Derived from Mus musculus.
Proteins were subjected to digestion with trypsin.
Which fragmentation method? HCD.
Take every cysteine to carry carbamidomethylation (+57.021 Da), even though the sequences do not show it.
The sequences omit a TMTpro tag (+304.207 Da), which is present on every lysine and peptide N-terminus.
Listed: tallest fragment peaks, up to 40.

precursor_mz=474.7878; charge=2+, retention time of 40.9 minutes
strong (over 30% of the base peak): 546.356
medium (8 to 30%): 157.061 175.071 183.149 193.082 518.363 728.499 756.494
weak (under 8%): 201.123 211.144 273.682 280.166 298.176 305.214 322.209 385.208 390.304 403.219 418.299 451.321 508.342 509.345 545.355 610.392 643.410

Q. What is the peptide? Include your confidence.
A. LGAPISS (prob. 90%)

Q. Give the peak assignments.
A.
mz,ion
193.082,y2
403.219,y4
418.299,b1
546.356,b3
643.410,b4
756.494,b5
175.071,y2-H2O
385.208,y4-H2O
390.304,a1
518.363,a3
728.499,a5
183.149,internal-PI-CO
201.123,internal-IS
211.144,internal-PI
280.166,internal-PIS-H2O
298.176,internal-PIS
305.214,cleaved tag

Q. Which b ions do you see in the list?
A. b1, b3, b4 and b5.

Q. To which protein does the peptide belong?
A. AP-1 complex subunit beta-1 (Ap1b1, O35643), residues 688 to 694 (not unique: other genes encoding it, 1).

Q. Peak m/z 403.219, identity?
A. The ion at m/z 403.219 is y4, corresponding to the last 4 residues (PISS), charge 1+.

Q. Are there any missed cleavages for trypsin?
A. None.